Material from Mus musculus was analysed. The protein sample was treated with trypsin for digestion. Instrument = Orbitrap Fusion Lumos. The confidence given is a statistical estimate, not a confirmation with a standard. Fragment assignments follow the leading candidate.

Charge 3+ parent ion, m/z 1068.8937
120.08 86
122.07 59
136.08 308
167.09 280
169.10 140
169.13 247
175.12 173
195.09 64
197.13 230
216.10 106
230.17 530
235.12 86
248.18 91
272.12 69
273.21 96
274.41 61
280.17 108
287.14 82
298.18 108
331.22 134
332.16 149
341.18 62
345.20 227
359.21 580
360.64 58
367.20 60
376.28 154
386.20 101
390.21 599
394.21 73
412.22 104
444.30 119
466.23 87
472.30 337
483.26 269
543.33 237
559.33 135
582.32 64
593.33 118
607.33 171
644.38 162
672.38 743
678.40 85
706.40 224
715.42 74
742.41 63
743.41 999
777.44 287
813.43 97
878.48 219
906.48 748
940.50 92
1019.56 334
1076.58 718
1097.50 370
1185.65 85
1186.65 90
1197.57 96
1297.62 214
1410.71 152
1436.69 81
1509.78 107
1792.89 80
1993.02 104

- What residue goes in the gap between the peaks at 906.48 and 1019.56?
  The step is 113.08; leucine or isoleucine (L/I) has residue mass 113.08 and matches it.

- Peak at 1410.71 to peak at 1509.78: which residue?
  Between the peaks lies a gap of 99.07, matching valine (V), for which the residue mass is 99.07.

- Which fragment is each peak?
  175.12 = y1 | 390.21 = y3 | 1097.50 = y9 | 1297.62 = y11 | 1410.71 = y12 | 1509.78 = y13 | 359.21 = b1 | 472.30 = b2 | 543.33 = b3 | 672.38 = b4 | 743.41 = b5 | 906.48 = b6 | 1019.56 = b7 | 1076.58 = b8 | 607.33 = b9^2+ | 331.22 = a1 | 444.30 = a2 | 644.38 = a4 | 715.42 = a5 | 878.48 = a6 | 167.09 = internal-GH-CO | 169.10 = internal-PA | 169.13 = internal-PV-CO | 195.09 = internal-GH | 197.13 = internal-PV | 216.10 = internal-TN | 235.12 = internal-HP | 272.12 = internal-AEA | 280.17 = internal-PVT-H2O | 287.14 = internal-TNA | 298.18 = internal-PVT | 332.16 = internal-PAY | 386.20 = internal-VTNA | 412.22 = internal-PVTN | 483.26 = internal-PVTNA | 582.32 = internal-PVTNAV | 120.08 = F immonium | 136.08 = Y immonium | 230.17 = cleaved tag

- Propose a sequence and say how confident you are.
  (tmt)-EIAEAYLGHPVTNAVITVPAYFNDSQR
Reliability: 0.99

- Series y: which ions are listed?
  y1, y3, y9, y11, y12 and y13.

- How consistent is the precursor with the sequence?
  The calculated m/z equals 1068.8891; accordingly, the error equals +4.3 ppm.

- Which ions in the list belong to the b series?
  b1, b2, b3, b4, b5, b6, b7, b8 and b9.

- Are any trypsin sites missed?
  None.